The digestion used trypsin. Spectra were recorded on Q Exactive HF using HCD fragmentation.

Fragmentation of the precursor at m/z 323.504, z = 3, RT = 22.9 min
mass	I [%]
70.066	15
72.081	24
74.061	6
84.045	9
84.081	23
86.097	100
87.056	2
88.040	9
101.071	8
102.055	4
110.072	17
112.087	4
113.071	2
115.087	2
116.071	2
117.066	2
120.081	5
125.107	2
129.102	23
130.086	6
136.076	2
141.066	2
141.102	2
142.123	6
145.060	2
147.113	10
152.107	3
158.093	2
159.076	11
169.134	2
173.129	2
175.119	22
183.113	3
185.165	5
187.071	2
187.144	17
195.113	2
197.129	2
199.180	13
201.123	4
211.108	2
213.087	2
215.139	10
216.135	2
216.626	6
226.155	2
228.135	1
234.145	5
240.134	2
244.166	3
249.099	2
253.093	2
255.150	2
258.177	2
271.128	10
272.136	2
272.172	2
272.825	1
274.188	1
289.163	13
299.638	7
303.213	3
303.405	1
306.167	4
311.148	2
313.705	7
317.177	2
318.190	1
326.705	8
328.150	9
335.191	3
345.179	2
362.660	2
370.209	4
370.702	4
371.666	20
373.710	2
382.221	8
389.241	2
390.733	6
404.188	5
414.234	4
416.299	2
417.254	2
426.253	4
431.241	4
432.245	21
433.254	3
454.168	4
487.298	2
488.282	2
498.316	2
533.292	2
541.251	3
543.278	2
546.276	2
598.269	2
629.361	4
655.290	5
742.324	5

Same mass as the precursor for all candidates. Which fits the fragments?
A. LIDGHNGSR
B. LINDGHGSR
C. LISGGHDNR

Select C (LISGGHDNR).

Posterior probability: 99%
Peaks accounted for: [(86.097, "immonium L/I"), (87.056, "immonium N"), (88.040, "immonium D"), (110.072, "immonium H"), (112.087, "immonium R-NH3"), (158.093, "y1-NH3"), (175.119, "y1"), (199.180, "a2"), (271.128, "y4++"), (272.136, "y2-NH3"), (289.163, "y2"), (299.638, "y5++"), (328.150, "y6++"), (362.660, "y7-H2O++"), (371.666, "y7++"), (404.188, "y3"), (541.251, "y4"), (598.269, "y5"), (655.290, "y6"), (742.324, "y7")]